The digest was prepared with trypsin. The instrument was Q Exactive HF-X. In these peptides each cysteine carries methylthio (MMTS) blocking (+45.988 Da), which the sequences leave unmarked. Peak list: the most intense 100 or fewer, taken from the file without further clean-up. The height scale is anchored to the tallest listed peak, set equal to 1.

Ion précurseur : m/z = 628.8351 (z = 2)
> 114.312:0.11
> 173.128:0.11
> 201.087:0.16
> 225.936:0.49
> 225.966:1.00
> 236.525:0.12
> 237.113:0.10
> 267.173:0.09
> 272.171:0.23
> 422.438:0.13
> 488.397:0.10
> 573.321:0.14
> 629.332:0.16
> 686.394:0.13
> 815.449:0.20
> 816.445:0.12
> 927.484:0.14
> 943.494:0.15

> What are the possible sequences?
AEIQELAMVPR
Match probability: 99%
Alternatives: none found

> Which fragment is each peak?
y2	272.171
y7	815.449
b2	201.087
y8	943.494
y5	573.321
y6	686.394
y7+i	816.445

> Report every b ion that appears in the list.
b2.

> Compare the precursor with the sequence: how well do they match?
Referenced to the computed m/z of 628.8370, the error is -3.0 ppm.

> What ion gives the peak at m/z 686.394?
At m/z 686.394: y6, corresponding to the last 6 residues (LAMVPR), charge 1+.

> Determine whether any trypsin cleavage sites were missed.
No.